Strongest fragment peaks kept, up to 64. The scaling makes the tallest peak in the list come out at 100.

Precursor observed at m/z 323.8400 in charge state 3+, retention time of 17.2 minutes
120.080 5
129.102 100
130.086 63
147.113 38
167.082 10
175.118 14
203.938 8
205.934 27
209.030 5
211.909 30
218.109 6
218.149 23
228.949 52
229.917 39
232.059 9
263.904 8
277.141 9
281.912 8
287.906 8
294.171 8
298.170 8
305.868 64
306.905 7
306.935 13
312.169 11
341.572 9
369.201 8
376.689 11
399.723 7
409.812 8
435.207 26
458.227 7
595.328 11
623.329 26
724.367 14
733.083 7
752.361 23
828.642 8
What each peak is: y1 +K at 147.113, y2 +A at 218.149, b2 +HR at 294.171, b5 +VTE at 623.329, b5^2 at 312.169, b6 +E at 752.361, b6^2 at 376.689, y1-18 at 129.102, y1-17 at 130.086, y4-18 at 458.227, b2-17 at 277.141
Putative peptide: HRVTEEAK
Probability correct: 95%
PTMs: none
Elemental formula: C40H68N14O14
Monoisotopic mass: 968.5039 Da
Error: -5.9 ppm
Bonds covered: 4 of 7
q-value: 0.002
Source protein: Heme oxygenase 1 (Hmox1, P06762)
Protein's organism: Rattus norvegicus

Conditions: The sample comes from Rattus norvegicus. Protein digestion was performed with trypsin. Acquisition was done on Q Exactive.